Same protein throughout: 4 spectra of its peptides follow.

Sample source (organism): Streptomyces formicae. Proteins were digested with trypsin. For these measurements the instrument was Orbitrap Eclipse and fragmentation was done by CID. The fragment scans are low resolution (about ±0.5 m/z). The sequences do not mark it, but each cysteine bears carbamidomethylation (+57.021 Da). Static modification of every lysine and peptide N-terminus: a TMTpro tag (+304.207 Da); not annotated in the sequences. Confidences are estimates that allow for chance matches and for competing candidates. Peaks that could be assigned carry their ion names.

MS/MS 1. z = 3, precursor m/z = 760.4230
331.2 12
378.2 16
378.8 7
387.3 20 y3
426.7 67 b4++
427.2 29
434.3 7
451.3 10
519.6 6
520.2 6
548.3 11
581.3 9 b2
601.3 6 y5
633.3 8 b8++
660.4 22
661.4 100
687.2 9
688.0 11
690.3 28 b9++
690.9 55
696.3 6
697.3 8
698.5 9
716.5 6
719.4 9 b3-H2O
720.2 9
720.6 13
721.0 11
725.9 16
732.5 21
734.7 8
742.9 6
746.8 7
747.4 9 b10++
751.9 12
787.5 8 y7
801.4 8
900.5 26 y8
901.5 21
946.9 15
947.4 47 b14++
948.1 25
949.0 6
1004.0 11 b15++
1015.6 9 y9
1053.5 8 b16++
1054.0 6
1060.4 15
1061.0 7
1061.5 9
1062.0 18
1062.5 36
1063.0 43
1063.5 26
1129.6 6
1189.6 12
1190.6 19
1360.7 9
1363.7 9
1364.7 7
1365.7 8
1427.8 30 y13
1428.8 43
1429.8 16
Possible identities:
1) FERDGEIIDLSVVDLVR (99%)

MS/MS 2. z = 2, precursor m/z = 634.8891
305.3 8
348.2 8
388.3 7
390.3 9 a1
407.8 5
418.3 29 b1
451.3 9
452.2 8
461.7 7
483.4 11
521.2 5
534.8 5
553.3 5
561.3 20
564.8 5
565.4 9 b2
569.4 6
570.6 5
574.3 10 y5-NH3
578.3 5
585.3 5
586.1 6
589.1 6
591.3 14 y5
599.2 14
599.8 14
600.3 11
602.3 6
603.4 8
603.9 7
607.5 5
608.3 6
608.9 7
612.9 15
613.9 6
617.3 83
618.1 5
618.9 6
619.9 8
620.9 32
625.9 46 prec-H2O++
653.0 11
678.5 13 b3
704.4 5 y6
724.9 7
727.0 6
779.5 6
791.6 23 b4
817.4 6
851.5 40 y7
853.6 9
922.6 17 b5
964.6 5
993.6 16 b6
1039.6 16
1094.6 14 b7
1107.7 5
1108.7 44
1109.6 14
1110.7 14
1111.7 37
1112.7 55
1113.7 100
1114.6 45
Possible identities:
1) IFILMATR (99%)

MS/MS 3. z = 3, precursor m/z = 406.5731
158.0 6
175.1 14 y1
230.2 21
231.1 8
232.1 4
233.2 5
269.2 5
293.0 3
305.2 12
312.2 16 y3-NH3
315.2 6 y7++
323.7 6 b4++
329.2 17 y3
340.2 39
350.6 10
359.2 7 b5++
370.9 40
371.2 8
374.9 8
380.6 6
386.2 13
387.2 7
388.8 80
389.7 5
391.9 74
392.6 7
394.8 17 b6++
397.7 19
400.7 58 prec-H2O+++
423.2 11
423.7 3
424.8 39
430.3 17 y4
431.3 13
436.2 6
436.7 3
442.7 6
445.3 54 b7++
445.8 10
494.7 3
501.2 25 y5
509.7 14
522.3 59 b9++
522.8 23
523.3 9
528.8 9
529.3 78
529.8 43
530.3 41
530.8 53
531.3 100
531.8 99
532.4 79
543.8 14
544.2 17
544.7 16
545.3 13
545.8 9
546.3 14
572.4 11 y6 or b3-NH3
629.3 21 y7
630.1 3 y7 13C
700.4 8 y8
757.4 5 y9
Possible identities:
1) RGAGAATPGR (99%)

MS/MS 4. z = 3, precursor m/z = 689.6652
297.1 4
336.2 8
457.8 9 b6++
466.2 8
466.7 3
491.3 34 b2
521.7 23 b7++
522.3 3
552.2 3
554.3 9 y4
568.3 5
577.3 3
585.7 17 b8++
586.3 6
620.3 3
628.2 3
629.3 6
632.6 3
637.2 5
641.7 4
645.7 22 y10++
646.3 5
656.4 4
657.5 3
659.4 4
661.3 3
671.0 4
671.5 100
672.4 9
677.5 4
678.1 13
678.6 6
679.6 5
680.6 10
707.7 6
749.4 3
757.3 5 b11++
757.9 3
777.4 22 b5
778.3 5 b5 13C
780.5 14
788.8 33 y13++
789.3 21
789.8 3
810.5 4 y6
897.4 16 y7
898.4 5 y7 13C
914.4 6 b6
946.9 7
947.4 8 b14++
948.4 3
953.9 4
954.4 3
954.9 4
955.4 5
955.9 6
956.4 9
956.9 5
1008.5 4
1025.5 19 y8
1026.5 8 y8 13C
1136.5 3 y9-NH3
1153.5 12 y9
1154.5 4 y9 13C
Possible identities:
1) ADTGQHQQSQQSYER (99%)

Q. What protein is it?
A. Catalase (KY5_1531c, A0A291Q4C0).

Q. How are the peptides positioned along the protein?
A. ADTGQHQQSQQSYER (2-16), RGAGAATPGR (45-54), FERDGEIIDLSVVDLVR (798-814), IFILMATR (885-892).

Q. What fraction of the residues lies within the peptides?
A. 50 of 964 residues covered (5%).